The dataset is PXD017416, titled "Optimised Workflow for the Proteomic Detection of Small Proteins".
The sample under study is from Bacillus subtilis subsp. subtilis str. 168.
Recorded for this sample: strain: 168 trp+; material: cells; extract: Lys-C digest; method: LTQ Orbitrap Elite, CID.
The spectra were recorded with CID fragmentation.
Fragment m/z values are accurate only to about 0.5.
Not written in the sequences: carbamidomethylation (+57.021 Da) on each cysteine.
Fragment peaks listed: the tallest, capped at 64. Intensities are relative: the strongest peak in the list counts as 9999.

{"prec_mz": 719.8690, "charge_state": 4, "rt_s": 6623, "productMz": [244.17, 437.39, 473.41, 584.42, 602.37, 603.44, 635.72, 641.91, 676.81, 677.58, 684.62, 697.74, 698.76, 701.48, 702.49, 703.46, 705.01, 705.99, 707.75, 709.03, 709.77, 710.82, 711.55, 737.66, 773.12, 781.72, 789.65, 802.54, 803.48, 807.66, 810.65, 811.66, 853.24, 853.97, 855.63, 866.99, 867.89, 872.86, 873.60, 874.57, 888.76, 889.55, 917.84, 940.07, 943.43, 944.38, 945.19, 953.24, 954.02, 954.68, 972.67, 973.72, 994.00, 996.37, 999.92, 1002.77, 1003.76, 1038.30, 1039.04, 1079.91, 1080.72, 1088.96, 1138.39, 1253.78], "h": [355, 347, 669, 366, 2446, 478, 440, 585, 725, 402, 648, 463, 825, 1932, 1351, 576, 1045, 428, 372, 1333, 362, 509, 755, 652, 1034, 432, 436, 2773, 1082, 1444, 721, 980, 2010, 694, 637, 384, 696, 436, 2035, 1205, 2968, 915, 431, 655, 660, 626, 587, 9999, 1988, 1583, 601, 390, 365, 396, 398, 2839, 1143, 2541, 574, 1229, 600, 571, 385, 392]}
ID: [Carbamyl]-EIGQRVLDRFSEACAEVATVETKPK, highly likely
Mods: carbamylation on the N-terminus; Molecular formula: C122H202N36O42S; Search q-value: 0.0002; Protein: Translation initiation factor IF-3 (infC, P55872); Residues: 132-156; Protein's organism: Bacillus subtilis; Order not fixed by the main ion series: E1-F10, S11-E12, T22-K23, P24-K25
Marked peaks: 244.17 y2 | 437.39 y8++ | 473.41 y4 | 584.42 y5-H2O | 602.37 y5 | 603.44 y5 isotope | 701.48 y6 | 737.66 b12++ | 773.12 b13++ | 802.54 y7 | 803.48 y7 isotope | 810.65 y15++ | 853.24 b14++ | 855.63 y8-H2O | 873.60 y8 | 874.57 y8 isotope | 888.76 b15++ | 953.24 b16++ | 954.68 b8 or y9-H2O | 972.67 y9 | 973.72 y9 isotope | 1002.77 b17++ | 1038.30 b18++